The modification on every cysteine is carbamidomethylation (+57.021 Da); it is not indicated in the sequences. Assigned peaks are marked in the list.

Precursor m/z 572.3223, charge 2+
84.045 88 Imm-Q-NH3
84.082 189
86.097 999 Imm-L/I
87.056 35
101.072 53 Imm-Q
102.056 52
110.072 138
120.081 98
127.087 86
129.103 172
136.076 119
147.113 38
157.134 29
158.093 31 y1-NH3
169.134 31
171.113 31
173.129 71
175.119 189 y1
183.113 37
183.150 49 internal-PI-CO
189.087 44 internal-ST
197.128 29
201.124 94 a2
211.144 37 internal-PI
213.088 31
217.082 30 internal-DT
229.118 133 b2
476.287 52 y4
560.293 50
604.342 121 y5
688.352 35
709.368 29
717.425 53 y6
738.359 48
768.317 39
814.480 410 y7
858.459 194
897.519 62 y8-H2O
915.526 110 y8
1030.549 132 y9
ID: IDTPIQSTLR
Chance of being right: 0.50
Other candidates: IDTPLQSTLR (confidence 0.50)
Leucine and isoleucine cannot be told apart here.
Measured neutral mass: 1142.630 Da

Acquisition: The sample is from Enterobacter cloacae. Recorded for this sample: strain: ATCC 23355; material: cell lysate; extract: streptavidin enrichment of click-labelled proteins. Digested with trypsin. The data come from Q Exactive Plus. Where isotope peaks gave a fragment's charge, it was converted to its singly charged m/z.